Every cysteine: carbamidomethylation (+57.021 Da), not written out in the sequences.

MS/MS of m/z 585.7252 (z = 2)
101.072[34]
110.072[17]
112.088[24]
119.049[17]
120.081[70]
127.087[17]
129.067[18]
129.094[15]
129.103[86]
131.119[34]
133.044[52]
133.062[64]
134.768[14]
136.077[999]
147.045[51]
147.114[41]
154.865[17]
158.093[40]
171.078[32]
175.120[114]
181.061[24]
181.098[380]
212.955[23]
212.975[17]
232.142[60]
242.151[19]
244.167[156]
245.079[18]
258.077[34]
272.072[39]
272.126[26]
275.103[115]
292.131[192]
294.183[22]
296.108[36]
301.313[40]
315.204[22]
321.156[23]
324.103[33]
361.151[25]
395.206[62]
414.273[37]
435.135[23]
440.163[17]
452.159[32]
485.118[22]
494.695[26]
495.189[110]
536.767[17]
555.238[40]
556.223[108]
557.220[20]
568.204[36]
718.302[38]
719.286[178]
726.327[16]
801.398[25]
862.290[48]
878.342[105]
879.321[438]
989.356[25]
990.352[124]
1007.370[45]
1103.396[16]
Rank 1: no peptide assigned
Precursor neutral mass: 1169.436 Da

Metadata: Sample source (organism): Homo sapiens. Sample details: material: explant culture medium; clinical group: normal (Collins grade 0-1); treatment: mechanical injury + TNF-alpha/IL-6/sIL-6R; dose: 60% strain impact; 25 ng/mL TNF-alpha + 50 ng/mL IL-6 + 250 ng/mL sIL-6R; time: pooled medium days 3-21; medium: low-glucose phenol red-free DMEM. The digestion used trypsin. Tandem mass spectra were obtained on Q Exactive HF-X by means of HCD fragmentation.